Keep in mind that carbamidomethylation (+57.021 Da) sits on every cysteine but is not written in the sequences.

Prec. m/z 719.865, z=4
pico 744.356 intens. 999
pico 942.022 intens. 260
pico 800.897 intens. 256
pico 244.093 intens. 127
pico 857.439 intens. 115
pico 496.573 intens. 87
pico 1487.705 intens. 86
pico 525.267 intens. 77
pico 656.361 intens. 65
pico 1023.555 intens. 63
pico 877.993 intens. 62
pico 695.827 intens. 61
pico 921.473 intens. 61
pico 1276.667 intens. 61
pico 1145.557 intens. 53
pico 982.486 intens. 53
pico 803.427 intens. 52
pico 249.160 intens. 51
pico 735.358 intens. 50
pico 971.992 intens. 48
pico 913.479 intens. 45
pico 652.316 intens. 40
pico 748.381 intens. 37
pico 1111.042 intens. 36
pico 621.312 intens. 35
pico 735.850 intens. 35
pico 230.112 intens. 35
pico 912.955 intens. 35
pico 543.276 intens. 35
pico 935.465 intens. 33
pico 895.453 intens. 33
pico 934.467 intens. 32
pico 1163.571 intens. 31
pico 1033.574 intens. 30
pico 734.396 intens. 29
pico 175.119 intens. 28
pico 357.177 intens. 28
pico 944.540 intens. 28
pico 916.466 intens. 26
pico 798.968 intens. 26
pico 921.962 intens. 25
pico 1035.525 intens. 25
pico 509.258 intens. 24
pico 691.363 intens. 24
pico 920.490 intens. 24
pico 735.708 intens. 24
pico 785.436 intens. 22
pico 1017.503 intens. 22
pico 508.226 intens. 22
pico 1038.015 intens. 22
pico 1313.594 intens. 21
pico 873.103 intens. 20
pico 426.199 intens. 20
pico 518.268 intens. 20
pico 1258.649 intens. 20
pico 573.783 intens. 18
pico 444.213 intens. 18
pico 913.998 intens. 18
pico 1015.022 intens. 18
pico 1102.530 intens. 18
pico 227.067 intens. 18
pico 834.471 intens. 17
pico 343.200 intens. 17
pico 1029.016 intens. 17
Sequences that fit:
- DQLSVIFMTQLIPSSAYSFGHEIHR | 99%
Mods: none; Formula: C130H198N34O38S; Monoisotopic mass: 2875.4327 Da; Bonds covered: 19 of 24; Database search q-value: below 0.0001; Source protein: Esterase EstB (estB, A0A0D8FW47); Protein positions: 375-399
Interpreted peaks: 175.119 [y1]; 227.067 [b2-NH3]; 230.112 [TQ internal]; 244.093 [b2]; 343.200 [TQL internal]; 357.177 [b3]; 426.199 [b4-H2O]; 444.213 [b4]; 496.573 [y13+++]; 508.226 [FMTQ internal]; 525.267 [b5-H2O]; 543.276 [b5]; 652.316 [y11++]; 656.361 [b6]; 691.363 [y5]; 695.827 [y12++]; 735.358 [y13-H2O++]; 735.850 [y13-NH3++]; 744.356 [y13++]; 748.381 [y6]; 800.897 [y14++]; 803.427 [b7]; 857.439 [y15++]; 895.453 [y7]; 912.955 [y16-NH3++]; 916.466 [b8-H2O]; 921.473 [y16++]; 934.467 [b8]; 935.465 [b8 M+1]; 971.992 [y17++]; 982.486 [y8]; 1017.503 [b9-H2O]; 1035.525 [b9]; 1102.530 [y19-NH3++]; 1111.042 [y19++]; 1145.557 [y9]; 1163.571 [b10]; 1258.649 [b11-H2O]; 1276.667 [b11]; 1487.705 [y13]

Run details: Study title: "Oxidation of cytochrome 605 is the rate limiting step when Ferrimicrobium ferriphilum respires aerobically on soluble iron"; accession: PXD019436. Source species: Ferrimicrobium acidiphilum DSM 19497. Experimental condition: strain: DSM 19497; material: cells. Protease used: trypsin. Setup: Orbitrap Fusion, HCD.